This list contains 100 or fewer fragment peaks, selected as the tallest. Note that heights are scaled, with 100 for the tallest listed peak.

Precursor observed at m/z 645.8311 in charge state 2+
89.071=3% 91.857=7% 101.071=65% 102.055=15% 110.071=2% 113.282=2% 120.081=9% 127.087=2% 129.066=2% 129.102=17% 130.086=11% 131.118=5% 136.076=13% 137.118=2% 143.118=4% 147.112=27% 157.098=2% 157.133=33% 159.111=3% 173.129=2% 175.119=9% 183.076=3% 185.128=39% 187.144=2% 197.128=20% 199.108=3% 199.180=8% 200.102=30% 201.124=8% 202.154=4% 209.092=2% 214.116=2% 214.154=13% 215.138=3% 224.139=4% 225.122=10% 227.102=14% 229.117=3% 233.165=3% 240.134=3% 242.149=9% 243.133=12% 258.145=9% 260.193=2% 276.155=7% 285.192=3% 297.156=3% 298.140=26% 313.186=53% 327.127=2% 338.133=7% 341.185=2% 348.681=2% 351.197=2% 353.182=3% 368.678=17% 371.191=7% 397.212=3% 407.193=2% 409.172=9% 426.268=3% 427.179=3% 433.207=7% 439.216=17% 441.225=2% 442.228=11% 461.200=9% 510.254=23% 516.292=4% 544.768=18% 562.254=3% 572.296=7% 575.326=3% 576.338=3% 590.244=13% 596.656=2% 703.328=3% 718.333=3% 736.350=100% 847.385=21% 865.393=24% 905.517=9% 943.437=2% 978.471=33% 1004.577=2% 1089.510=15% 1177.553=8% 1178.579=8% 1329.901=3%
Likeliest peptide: IAQLEPEAYEK [0.99]
Mods: none | Formula: C58H91N13O20 | From protein: Xylulose kinase (XKS1, P42826) | Residues: 193-203 | Order taken from the database: I1-A2, P6-E7
Assignments: y6 at 736.350, Q immonium at 101.071, b3 at 313.186, b2 at 185.128, y8 at 978.471, a2 at 157.133, int(AQ) at 200.102, y1 at 147.112, int(PEA) at 298.140, y7 at 865.393, y4 at 510.254, y7-H2O at 847.385, y9-H2O 2+ at 544.768, y1-H2O at 129.102, y3 at 439.216, y6 2+ at 368.678, E immonium at 102.055, y9-NH3 at 1089.510, int(EP) at 227.102, int(QL-CO) at 214.154, int(PEAYE) at 590.244, Y immonium at 136.076, int(LE) at 243.133, y1-NH3 at 130.086, int(AQLE) at 442.228, int(LE-H2O) at 225.122, int(QL) at 242.149, y2-H2O at 258.145, int(PEAY) at 461.200, int(QLE) at 371.191, y2 at 276.155, int(EP-CO) at 199.108, b4 at 426.268, int(EPEA) at 427.179, int(LE-CO) at 215.138, int(QLE-H2O) at 353.182, a3 at 285.192, y6-H2O at 718.333, int(EP-H2O) at 209.092

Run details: This sample is of Saccharomyces cerevisiae origin. Recorded for this sample: strain: S288c (ATCC 204508); material: tryptic digest of whole cells with spiked-in protein digests; spike-in mixture: sample 1. The sample was digested using trypsin. Fragmentation was carried out by HCD, with Q Exactive as the instrument.